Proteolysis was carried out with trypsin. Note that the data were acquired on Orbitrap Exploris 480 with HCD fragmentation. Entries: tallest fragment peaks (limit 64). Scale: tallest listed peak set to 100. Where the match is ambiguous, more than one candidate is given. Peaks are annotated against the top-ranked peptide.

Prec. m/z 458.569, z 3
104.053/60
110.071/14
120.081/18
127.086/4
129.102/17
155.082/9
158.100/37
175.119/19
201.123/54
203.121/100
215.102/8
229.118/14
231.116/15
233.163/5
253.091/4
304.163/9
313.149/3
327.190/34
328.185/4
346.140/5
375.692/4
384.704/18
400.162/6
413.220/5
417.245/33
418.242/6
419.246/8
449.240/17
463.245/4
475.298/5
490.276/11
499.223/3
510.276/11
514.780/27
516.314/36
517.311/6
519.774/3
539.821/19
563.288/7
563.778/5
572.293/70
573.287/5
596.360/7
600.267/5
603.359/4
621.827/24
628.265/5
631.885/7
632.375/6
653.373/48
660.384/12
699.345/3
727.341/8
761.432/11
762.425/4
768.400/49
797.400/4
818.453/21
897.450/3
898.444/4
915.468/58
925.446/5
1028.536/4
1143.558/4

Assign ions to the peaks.
immonium M = 104.05; immonium H = 110.07; immonium F = 120.08; y1 = 175.12; int(DI-CO) = 201.12; a2 = 203.12; int(VD) = 215.10; int(DI) = 229.12; b2 = 231.12; int(DH) = 253.09; y2 = 304.16; y5++ = 327.19; int(VDI) = 328.19; b3 = 346.14; y6++ = 384.70; int(FDH) = 400.16; y3 = 417.25; y8++ = 514.78; y4 = 516.31; y9-H2O++ = 563.29; y9-NH3++ = 563.78; y9++ = 572.29; y10++ = 621.83; y5 = 653.37; y6 = 768.40; y7-H2O = 897.45; y7-NH3 = 898.44; y7 = 915.47

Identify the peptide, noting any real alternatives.
MVDIFDHVLER
Conf.: firm, 99%

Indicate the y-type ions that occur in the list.
y1, y2, y3, y4, y5, y6, y7, y8, y9 and y10.

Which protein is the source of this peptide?
Redoxin domain protein (Amuc_0260, B2UMF4), residues 623 to 633.